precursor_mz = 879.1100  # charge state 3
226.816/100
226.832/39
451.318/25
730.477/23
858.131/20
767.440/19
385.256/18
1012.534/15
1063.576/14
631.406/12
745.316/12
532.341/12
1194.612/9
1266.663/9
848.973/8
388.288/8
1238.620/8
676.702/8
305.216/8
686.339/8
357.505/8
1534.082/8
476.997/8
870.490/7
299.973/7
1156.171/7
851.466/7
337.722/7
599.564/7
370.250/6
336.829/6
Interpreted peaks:
385.256	y3 +IPR
767.440	y7
1012.534	y10 +SGT
532.341	b2 +(tmtpro)-VQ
631.406	b3 +V
730.477	b4 +V
1063.576	b7 +MSD
1194.612	b8 +M
851.466	y8-17
305.216	tag ion
Possible peptides:
* (tmtpro)-VQVVMSDMAPNM(ox)SGTPAVDIPR	medium
* (tmtpro)-VQVVMSDM(ox)APNMSGTPAVDIPR	very low
Positional isomers that this scan does not fully resolve.

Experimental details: Protein cleavage by trypsin. Acquisition was done on Orbitrap Fusion Lumos.